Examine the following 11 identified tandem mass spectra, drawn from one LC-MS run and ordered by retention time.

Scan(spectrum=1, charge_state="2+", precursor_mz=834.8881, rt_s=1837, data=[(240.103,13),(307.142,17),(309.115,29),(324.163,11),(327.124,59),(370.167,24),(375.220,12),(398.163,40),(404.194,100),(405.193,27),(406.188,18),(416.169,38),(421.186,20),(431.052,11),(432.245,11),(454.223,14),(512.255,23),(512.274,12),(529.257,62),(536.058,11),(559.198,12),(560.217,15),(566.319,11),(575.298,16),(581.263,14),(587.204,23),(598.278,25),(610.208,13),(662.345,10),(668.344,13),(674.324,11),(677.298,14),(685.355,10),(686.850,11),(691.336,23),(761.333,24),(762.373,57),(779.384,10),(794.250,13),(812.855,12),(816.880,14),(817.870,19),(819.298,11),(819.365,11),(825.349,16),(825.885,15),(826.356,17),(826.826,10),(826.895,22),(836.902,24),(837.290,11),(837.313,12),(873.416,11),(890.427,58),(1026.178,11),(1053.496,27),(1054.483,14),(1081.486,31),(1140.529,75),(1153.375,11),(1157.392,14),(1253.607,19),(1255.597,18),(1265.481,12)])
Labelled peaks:
327.124,b3-H2O
375.220,y3
398.163,b4-H2O
416.169,b4
432.245,y4
529.257,b5
598.278,b6-H2O
691.336,y6
761.333,b7-H2O
762.373,y7
825.885,precursor-H2O(2+)
890.427,y8
1053.496,y9
1140.529,y10
1253.607,y11
Call: EQSALSYQAC(+57.02)VGIDK, probability 99%
Calculated mass: 1667.7825 Da | Precursor mass error: -12.5 ppm

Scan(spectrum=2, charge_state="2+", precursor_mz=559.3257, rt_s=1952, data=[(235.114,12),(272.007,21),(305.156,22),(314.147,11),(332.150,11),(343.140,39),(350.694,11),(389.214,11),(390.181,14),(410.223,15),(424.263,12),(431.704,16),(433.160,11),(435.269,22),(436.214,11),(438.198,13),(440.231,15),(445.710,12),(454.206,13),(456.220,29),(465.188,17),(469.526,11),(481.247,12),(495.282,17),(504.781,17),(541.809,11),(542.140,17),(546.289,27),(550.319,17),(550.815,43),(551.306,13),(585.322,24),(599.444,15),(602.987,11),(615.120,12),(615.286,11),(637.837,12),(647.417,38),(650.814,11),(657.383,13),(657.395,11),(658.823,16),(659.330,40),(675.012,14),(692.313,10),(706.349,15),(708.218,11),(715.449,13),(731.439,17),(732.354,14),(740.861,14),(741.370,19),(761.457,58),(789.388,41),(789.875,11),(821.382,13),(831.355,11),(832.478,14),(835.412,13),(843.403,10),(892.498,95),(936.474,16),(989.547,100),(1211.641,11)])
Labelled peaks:
305.156,y2-NH3
343.140,PMN internal
435.269,y3
454.206,b4-NH3
456.220,PMNL internal
495.282,y8(2+)
550.319,precursor-H2O(2+)
550.815,precursor-NH3(2+)
647.417,y5
761.457,y6
892.498,y7
989.547,y8
Call: KPMNLVLFR, probability 99%
Calculated mass: 1116.6478 Da | Precursor mass error: -9.8 ppm

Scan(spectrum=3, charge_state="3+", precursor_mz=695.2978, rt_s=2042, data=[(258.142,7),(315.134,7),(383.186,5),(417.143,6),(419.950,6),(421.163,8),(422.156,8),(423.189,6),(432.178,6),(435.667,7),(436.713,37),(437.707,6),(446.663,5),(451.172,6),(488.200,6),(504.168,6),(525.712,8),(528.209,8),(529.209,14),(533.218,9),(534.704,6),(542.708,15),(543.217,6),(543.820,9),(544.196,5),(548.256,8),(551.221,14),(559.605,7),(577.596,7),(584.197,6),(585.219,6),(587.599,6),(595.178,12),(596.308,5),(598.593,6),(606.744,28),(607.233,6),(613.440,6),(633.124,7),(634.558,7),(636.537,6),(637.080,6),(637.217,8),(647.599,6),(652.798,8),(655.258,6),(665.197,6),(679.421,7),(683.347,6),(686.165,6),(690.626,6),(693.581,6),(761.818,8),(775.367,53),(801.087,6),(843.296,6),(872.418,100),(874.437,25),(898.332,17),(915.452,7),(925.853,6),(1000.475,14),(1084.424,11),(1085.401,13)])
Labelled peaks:
417.143,b3-H2O
421.163,b6(2+)
436.713,y7(2+)
542.708,b8(2+)
595.178,b4
655.258,b10(2+)
775.367,y6
872.418,y7
898.332,b7
1000.475,y8
Call: HC(+57.02)HC(+57.02)VFGWQPPTC(+57.02)ELR, probability 90%
Calculated mass: 2082.8975 Da | Precursor mass error: -12.4 ppm

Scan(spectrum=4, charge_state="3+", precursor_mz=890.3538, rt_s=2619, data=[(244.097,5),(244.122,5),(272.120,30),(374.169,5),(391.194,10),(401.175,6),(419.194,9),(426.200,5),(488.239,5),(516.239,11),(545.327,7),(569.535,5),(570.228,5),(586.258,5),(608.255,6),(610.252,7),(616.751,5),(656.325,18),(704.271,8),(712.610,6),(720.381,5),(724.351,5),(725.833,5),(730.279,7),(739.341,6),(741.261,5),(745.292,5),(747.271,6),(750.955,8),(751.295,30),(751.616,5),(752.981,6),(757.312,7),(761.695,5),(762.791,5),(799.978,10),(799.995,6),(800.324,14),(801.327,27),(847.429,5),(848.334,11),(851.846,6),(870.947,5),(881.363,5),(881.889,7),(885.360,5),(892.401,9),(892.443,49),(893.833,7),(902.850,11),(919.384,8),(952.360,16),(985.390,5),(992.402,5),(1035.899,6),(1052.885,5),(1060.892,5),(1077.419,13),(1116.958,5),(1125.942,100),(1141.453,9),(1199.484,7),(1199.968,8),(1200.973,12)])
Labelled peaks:
272.120,b3
391.194,a4
401.175,b4-H2O
419.194,b4
516.239,b5
570.228,y10(2+)
704.271,y5
762.791,y13-NH3(2+)
848.334,y7
919.384,y8
952.360,y16(2+)
1077.419,y18(2+)
1116.958,y19-H2O(2+)
1125.942,y19(2+)
1199.484,y20(2+)
Call: GDVFPSYTC(+57.02)TC(+57.02)LEGYAGSHC(+57.02)EMK, probability 90%
Calculated mass: 2668.0702 Da | Precursor mass error: -11.5 ppm

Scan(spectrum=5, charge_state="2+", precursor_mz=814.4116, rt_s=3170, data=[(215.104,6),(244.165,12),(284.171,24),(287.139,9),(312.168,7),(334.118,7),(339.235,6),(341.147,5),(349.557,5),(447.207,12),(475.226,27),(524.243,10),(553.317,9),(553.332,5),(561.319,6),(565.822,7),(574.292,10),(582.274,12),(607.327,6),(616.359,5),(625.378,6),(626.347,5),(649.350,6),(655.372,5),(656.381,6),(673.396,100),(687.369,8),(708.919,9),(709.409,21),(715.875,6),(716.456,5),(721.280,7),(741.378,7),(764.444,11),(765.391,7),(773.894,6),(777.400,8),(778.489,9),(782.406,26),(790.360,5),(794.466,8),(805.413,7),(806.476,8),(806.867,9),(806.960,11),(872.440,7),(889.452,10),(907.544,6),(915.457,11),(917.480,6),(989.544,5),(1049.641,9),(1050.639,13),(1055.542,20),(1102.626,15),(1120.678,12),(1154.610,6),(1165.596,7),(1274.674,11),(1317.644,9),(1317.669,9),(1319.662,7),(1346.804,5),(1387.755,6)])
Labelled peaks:
553.317,y4
721.280,b6
741.378,y12-NH3(2+)
794.466,y6
805.413,precursor-H2O(2+)
907.544,y7
1165.596,y9-H2O
Call: EAMLEM(+15.99)LLQHQIR, probability 85%; EAM(+15.99)LEMLLQHQIR, probability 5%
Calculated mass: 1626.8222 Da | Precursor mass error: -8.3 ppm

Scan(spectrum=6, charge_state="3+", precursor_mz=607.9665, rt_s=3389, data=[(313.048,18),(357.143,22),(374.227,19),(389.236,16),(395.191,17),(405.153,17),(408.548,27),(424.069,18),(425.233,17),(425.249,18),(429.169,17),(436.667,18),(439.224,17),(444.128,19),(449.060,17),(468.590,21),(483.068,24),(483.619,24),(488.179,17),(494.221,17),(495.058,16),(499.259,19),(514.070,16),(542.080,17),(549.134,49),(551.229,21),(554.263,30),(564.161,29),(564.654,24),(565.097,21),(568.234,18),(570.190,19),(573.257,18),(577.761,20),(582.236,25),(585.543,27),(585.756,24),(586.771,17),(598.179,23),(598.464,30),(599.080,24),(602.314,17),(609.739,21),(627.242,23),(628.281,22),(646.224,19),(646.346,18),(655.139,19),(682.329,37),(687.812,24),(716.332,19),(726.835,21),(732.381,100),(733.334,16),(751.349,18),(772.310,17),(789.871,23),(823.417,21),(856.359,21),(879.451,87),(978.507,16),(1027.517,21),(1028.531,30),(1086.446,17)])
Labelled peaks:
389.236,y3
682.329,b6
732.381,y6
879.451,y7
Call: LQEPDVNFFSQQLEK, probability 90%
Calculated mass: 1820.8945 Da | Precursor mass error: -9.2 ppm

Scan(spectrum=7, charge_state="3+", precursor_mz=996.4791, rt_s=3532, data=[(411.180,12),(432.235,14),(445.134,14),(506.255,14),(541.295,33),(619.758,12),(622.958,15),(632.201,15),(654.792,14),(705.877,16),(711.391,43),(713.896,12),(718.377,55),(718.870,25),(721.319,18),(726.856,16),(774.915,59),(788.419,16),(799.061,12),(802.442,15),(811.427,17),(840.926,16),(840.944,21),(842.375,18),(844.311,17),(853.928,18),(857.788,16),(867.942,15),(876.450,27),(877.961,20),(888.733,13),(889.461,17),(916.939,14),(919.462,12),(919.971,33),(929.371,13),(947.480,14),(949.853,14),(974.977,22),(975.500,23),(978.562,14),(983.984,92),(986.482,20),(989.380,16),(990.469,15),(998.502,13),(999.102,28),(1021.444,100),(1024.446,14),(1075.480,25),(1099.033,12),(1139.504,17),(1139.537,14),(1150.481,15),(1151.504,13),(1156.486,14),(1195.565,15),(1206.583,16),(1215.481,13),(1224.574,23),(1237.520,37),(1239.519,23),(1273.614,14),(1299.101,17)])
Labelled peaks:
541.295,b5
654.792,y11(2+)
711.391,b7
718.377,b14(2+)
774.915,b15(2+)
919.462,b18(2+)
974.977,b19-H2O(2+)
975.500,b19-NH3(2+)
983.984,b19(2+)
990.469,precursor-H2O(3+)
1021.444,y8
1150.481,y9
1195.565,y21(2+)
1237.520,y10
1273.614,y23(2+)
Call: AEIQVGLKPGQGEQLMASEPC(+57.02)WWTSGK, probability 90%
Calculated mass: 2986.4317 Da | Precursor mass error: -5.4 ppm

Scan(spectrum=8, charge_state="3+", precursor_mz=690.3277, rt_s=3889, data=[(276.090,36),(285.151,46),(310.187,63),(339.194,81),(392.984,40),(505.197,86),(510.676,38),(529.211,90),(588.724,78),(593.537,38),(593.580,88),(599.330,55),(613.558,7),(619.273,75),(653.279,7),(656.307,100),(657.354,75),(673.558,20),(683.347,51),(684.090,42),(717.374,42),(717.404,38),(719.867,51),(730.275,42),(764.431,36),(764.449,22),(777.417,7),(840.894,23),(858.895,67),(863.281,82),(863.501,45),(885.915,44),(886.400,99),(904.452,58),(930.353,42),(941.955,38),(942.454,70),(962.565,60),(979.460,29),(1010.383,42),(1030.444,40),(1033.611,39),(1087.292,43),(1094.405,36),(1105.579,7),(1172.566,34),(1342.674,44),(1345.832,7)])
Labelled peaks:
719.867,y12(2+)
764.449,y6
863.501,y7
941.955,y16(2+)
942.454,y16(2+)+i
962.565,y8
1033.611,y9
Call: WLSDEC(+57.02)MNAVVNFLSRK, probability 90%
Calculated mass: 2067.9870 Da | Precursor mass error: -12.4 ppm

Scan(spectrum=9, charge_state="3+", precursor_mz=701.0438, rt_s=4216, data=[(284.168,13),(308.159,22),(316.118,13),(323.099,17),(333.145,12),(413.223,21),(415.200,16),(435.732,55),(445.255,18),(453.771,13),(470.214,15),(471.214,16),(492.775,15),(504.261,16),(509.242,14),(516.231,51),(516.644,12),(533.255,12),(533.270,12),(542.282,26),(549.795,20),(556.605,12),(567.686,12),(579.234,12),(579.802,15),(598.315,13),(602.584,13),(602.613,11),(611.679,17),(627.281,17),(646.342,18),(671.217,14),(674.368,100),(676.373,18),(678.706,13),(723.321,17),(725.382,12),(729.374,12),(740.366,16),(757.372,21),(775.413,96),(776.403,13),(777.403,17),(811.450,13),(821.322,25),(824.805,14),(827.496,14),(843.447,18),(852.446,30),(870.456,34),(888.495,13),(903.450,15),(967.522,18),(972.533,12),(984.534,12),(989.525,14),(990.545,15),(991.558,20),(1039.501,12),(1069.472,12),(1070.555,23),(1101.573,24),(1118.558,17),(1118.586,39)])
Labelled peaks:
504.261,y4
674.368,y6
725.382,b7-NH3
775.413,y7
852.446,b8-H2O
870.456,b8
888.495,y8
1118.586,y10
Call: ILSLSNNQIETITGLEDLK, probability 90%
Calculated mass: 2100.1314 Da | Precursor mass error: -10.4 ppm

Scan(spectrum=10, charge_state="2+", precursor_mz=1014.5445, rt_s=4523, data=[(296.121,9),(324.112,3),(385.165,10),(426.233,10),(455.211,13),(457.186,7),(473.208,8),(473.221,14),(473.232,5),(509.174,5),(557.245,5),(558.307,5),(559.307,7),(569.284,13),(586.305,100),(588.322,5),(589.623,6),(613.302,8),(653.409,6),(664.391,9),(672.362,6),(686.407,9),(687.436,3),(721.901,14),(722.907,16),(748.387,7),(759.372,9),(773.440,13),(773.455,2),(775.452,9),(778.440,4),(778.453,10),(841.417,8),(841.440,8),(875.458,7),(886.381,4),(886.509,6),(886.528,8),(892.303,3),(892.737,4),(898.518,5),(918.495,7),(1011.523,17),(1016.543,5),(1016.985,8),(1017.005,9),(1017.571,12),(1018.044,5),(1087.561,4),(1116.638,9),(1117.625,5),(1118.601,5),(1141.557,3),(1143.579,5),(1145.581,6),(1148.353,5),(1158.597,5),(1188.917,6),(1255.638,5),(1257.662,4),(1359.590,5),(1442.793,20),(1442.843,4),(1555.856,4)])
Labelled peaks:
426.233,PSAAV internal
455.211,b4-H2O
473.221,b4
558.307,a5
586.305,b5
686.407,y6
721.901,y14(2+)
773.455,y7
778.453,y15(2+)
841.440,b8
886.528,y8
1011.523,b10
1017.571,y9
1116.638,y10
1255.638,b12
1442.793,y14
1555.856,y15
Call: ETELLPSAAVMISPSLITR, probability 90%
Calculated mass: 2027.0973 Da | Precursor mass error: -11.3 ppm

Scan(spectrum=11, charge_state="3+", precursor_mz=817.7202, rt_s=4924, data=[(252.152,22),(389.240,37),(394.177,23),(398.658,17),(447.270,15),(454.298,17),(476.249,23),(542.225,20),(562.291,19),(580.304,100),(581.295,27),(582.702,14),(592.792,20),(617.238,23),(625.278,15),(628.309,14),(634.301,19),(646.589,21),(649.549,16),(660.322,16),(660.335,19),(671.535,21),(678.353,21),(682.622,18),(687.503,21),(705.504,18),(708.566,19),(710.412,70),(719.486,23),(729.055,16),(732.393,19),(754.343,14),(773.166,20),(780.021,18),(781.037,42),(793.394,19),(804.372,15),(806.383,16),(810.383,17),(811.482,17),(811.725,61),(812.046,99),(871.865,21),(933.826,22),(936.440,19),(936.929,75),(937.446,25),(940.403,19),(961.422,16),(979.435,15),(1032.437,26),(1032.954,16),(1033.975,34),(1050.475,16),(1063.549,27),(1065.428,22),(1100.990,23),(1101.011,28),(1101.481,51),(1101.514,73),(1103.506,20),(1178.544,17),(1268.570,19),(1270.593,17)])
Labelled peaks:
389.240,y3
447.270,b4-H2O
542.225,b9(2+)
562.291,b5-H2O
580.304,b5
592.792,y10(2+)
617.238,PMC(+57.02)DI internal
625.278,b11-H2O(2+)
628.309,y11(2+)
634.301,b11(2+)
710.412,y6
811.725,precursor-H2O(3+)
812.046,precursor-NH3(3+)
936.440,y16(2+)
1050.475,y18(2+)
1065.428,b9-H2O
1101.011,y19(2+)
1178.544,b10-H2O
Call: LHTLDPMC(+57.02)DIAEDMVHAILEK, probability 90%
Calculated mass: 2450.1644 Da | Precursor mass error: -10.4 ppm

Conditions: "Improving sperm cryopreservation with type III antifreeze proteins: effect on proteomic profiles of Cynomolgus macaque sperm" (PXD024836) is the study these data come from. Sample details: organism: Macaca fascicularis; material: sperm. Digested with trypsin. Source instrument: timsTOF Pro.